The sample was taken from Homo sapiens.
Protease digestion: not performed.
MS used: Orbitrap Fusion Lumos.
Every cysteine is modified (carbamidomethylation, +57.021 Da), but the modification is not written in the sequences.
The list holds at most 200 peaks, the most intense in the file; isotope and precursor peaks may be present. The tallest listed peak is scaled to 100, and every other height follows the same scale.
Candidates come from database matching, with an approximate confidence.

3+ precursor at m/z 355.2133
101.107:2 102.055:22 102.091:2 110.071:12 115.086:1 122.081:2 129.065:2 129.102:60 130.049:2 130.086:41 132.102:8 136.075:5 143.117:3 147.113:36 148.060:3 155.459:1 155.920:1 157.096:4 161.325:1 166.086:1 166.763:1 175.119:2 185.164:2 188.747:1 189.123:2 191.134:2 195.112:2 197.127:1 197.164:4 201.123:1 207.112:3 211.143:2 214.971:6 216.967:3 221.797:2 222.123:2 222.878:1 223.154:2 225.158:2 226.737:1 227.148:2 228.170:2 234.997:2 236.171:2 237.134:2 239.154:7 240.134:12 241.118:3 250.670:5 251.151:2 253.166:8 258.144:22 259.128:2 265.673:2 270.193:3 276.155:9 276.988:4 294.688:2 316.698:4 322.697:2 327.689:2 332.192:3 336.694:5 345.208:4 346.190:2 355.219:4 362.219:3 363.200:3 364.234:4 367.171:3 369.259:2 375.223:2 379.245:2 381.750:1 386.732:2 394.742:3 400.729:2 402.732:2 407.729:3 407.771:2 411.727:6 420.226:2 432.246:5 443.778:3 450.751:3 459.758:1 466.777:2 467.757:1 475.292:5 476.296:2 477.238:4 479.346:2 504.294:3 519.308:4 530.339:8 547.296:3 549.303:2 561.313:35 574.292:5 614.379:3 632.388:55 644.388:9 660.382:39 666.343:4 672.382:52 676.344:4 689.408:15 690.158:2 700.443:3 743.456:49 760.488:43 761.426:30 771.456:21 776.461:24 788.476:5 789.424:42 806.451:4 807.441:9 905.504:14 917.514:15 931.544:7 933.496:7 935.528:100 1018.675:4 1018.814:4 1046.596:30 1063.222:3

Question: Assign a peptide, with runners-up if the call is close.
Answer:
1. KLRFSGVEK	very high, 99%

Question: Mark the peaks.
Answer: 935.528 -> y8, 129.102 -> y1-H2O, 632.388 -> b5, 672.382 -> b6-NH3, 130.086 -> y1-NH3, 147.113 -> y1, 258.144 -> y2-H2O, 102.055 -> immonium E, 771.456 -> b7-NH3, 917.514 -> b8, 689.408 -> b6, 276.155 -> y2, 411.727 -> y7++, 432.246 -> y4, 336.694 -> b6-NH3++, 788.476 -> b7, 316.698 -> b5++, 345.208 -> b6++, 666.343 -> y6, 394.742 -> b7++, 504.294 -> internal LRFS, 614.379 -> b5-H2O, 450.751 -> b8-NH3++, 375.223 -> y3, 191.134 -> b3-NH3++, 101.107 -> a1, 259.128 -> y2-NH3, 225.158 -> b2-NH3, 459.758 -> y8-NH3++